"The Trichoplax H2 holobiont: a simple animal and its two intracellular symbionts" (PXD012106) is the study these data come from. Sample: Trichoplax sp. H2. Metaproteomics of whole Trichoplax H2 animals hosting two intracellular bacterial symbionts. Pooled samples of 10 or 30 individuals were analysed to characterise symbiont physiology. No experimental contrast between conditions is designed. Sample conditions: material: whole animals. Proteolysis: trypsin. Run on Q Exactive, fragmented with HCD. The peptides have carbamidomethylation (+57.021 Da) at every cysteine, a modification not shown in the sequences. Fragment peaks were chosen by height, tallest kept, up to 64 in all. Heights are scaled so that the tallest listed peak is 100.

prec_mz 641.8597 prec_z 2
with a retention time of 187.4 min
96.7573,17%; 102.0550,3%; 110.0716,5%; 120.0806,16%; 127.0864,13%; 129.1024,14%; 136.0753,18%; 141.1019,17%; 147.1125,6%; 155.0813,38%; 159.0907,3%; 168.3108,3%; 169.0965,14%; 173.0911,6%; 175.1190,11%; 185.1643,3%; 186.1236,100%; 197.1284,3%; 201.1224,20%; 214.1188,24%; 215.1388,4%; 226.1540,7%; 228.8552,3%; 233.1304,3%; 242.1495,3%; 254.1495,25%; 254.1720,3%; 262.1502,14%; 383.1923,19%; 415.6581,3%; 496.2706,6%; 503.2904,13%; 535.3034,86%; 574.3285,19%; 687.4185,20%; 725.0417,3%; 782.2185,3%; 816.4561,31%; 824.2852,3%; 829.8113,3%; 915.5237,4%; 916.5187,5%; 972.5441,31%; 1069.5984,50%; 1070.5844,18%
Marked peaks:
- y1 +R, 175.1190
- y2 +S, 262.1502
- y4 +QI, 503.2904
- y5 +A, 574.3285
- y6 +L, 687.4185
- y7 +E, 816.4561
- y8 +V, 915.5237
- y9 +G, 972.5441
- y10 +P, 1069.5984
- y10²⁺, 535.3034
- b2 +NV, 214.1188
- a2, 186.1236
- internal PG-CO, 127.0864
- internal PG, 155.0813
- internal VP, 197.1284
- internal IS, 201.1224
- internal QI, 242.1495
- internal VPG, 254.1495
- internal PGVE, 383.1923
- imm(E), 102.0550
- y8 isotope, 916.5187
Candidates, best first:
1. NVPGVELAQISR, 99%
Modified residues: none; Chemical formula: C55H95N17O18; Monoisotopic mass: 1281.7041 Da; Intensity explained: 75%; Backbone bonds with an ion: 9 of 11; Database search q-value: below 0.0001; Protein match: Large ribosomal subunit protein uL4 C-terminal domain-containing protein (TRIADDRAFT_63312, B3RZ62); Protein positions: 200-211